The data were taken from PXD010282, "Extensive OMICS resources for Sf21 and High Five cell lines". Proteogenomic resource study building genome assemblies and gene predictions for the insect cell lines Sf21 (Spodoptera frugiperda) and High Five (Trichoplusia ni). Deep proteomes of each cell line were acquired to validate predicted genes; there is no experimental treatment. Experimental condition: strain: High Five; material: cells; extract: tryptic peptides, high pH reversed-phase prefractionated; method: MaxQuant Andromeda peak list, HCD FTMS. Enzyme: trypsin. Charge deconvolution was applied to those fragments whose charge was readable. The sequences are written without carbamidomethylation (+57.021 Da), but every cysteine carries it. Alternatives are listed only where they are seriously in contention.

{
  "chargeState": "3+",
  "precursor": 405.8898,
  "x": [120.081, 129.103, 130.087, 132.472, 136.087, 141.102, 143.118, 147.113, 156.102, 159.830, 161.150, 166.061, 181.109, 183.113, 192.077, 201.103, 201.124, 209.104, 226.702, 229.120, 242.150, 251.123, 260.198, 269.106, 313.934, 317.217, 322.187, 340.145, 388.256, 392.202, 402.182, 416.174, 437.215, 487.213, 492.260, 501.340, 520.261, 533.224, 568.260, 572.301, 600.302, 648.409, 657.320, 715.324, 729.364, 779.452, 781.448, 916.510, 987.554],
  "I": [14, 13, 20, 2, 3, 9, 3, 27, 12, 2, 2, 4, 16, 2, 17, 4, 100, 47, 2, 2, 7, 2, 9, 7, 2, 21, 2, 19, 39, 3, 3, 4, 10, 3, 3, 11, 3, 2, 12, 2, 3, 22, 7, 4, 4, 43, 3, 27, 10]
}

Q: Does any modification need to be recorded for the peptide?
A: Negative.

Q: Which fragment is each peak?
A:
  147.11 y1 +K
  260.20 y2 +I
  317.22 y3 +G
  388.26 y4 +A
  501.34 y5 +L
  648.41 y6 +F
  779.45 y7 +M
  916.51 y8 +H
  987.55 y9 +A
  229.12 b2 +DI
  437.22 b4 +AH
  568.26 b5 +M
  715.32 b6 +F
  129.10 y1-H2O
  130.09 y1-NH3
  201.12 a2
  181.11 AH-CO internal
  209.10 AH internal
  242.15 LAG internal
  269.11 HM internal
  322.19 IAH internal
  340.15 AHM internal
  392.20 MFL internal
  416.17 HMF internal
  487.21 AHMF internal
  120.08 immonium F

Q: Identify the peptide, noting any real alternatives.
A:
* DIAHMFLAGIK (confidence 99%)

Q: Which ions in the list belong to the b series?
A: b2, b4, b5 and b6.

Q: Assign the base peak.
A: You are looking at a2 at m/z 201.124, which corresponds to the first 2 residues (DI), charge 1+, minus CO.